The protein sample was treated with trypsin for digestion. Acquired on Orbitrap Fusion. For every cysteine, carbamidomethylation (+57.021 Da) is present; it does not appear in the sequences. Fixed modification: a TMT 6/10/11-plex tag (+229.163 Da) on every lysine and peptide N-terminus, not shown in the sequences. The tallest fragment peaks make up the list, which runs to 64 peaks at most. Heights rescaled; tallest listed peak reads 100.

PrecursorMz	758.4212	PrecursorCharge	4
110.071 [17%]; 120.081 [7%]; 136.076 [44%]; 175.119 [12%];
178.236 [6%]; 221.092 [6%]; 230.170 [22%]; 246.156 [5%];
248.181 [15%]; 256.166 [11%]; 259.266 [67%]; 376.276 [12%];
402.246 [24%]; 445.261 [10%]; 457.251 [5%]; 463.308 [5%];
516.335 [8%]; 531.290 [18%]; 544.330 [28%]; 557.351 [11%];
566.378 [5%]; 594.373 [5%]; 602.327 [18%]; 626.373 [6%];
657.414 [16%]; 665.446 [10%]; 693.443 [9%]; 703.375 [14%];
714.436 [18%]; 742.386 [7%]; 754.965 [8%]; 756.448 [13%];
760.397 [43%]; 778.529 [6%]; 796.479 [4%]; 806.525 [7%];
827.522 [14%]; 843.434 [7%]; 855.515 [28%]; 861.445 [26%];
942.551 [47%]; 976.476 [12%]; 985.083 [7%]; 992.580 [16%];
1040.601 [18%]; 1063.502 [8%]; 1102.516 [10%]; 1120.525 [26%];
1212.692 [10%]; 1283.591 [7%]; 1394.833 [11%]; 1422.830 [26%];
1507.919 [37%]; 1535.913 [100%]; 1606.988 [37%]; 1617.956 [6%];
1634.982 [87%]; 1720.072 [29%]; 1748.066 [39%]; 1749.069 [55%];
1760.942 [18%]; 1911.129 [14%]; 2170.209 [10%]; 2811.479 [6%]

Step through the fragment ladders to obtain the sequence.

The precursor sits at m/z 758.4212 with charge 4+, so the neutral mass is 3029.656 Da.

Here is the y series, read from the C-terminus and starting from water plus a proton (19.018):
y1 175.119: +156.101 = R
y2 246.156: +71.037 = A
y(n) 402.246: +156.090 = a gap consistent with R, or G + V
y(n) 531.290: +129.044 = E
y(n) 602.327: +71.037 = A
y(n) 703.375: +101.048 = T
y(n) 760.397: +57.022 = G
y(n) 861.445: +101.048 = T
y(n) 976.476: +115.031 = D
y(n) 1063.502: +87.026 = S
y(n) 1120.525: +57.023 = G
y(n) 1283.591: +163.066 = Y
Remainder from the last y ion to MH+: 1747.07 = a stretch of undetermined residues

b ions: N-terminus first, starting mass one proton (1.007):
b(n) 445.261: +444.254 = a gap consistent with N + T, or Q + S, after taking off the terminal +229.16
b(n) 544.330: +99.069 = V
b(n) 657.414: +113.084 = L/I
b(n) 714.436: +57.022 = G
b(n) 827.522: +113.086 = L/I
b(n) 942.551: +115.029 = a gap consistent with D
b(n) 1212.692: +270.141 = a gap consistent with N + R
b(n) 1422.830: +210.138 = a gap consistent with L/I + P
b(n) 1535.913: +113.083 = L/I
b(n) 1634.982: +99.069 = V
b(n) 1748.066: +113.084 = L/I
b(n) 1911.129: +163.063 = Y
b(n) 2170.209: +259.080 = a gap consistent with C(+57.02) + V, or M + Q

These singly charged ions give only part of the sequence: <444.254>VLGL<115.029><270.141><210.138>LVLYGSDTGTAE<156.090>AR. Mass does not tell L from I, so L stands for either.

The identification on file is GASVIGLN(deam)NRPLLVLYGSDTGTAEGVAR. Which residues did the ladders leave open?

- (tmt)-GAS: calculated 444.254, observed 444.254
- N(deam): calculated 115.027, observed 115.029
- NR: calculated 270.144, observed 270.141
- PL: calculated 210.137, observed 210.138
- GV: calculated 156.090, observed 156.090
Total: 3029.635 Da calculated, 3029.656 Da from the precursor.

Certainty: 95%
What each peak is: 175.119 = y1, 246.156 = y2, 402.246 = y4, 531.290 = y5, 602.327 = y6, 703.375 = y7, 760.397 = y8, 861.445 = y9, 976.476 = y10, 1063.502 = y11, 1120.525 = y12, 1283.591 = y13, 445.261 = b3, 544.330 = b4, 657.414 = b5, 714.436 = b6, 827.522 = b7, 942.551 = b8, 1212.692 = b10, 1422.830 = b12, 1535.913 = b13, 1634.982 = b14, 1748.066 = b15, 1911.129 = b16, 2170.209 = b19, 742.386 = y8-H2O, 843.434 = y9-H2O, 1102.516 = y12-H2O, 1617.956 = b14-NH3, 516.335 = a4, 1394.833 = a12, 1507.919 = a13, 1606.988 = a14, 1720.072 = a15, 221.092 = YG internal, 136.076 = Imm-Y, 230.170 = cleaved tag, 1749.069 = b15+i